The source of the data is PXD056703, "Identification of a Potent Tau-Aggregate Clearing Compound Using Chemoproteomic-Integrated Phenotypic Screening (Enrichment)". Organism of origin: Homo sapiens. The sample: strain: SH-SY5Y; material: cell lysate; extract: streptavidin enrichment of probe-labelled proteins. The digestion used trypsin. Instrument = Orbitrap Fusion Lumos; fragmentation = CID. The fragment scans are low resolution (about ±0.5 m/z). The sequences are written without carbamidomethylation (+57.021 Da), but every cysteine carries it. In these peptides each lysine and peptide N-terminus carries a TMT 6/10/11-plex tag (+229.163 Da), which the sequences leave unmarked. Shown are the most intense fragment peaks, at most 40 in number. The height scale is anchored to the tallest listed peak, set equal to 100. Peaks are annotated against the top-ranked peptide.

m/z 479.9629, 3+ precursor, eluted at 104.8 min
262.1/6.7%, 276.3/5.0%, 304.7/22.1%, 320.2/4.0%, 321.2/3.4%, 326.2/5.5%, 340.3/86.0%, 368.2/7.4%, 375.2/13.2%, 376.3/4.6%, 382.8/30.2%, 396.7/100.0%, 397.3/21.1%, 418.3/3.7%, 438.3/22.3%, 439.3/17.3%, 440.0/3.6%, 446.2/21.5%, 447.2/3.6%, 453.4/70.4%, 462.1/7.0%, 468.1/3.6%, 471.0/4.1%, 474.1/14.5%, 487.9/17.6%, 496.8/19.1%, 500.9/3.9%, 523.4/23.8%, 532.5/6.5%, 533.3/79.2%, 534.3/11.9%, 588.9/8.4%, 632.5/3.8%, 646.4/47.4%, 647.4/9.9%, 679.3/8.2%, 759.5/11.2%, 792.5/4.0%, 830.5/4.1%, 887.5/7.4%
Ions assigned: 262.1 is y(2), 375.2 is y(3), 446.2 is y(4), 533.3 is y(5), 646.4 is y(6), 759.5 is y(7), 830.5 is y(8), 887.5 is y(9), 500.9 is y(10)++, 438.3 is b(2), 276.3 is b(3)++, 304.7 is b(4)++, 679.3 is b(5), 340.3 is b(5)++, 792.5 is b(6), 396.7 is b(6)++, 453.4 is b(7)++, 496.8 is b(8)++, 532.5 is b(9)++, 588.9 is b(10)++, 632.5 is b(11)++, 487.9 is b(8)-H2O++, 523.4 is b(9)-H2O++ or a(3), 474.1 is prec-H2O+++, 376.3 is y(3) isotope, 447.2 is y(4) isotope, 534.3 is y(5) isotope, 647.4 is y(6) isotope
What it could be:
#1 AHLGALLSALSR | 0.99
PTMs: only the fixed ones; Theoretical neutral mass: 1436.8666 Da; Explained intensity: 85%; Bonds covered: 10 of 11; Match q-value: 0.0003; Neutral mass: 1436.867 Da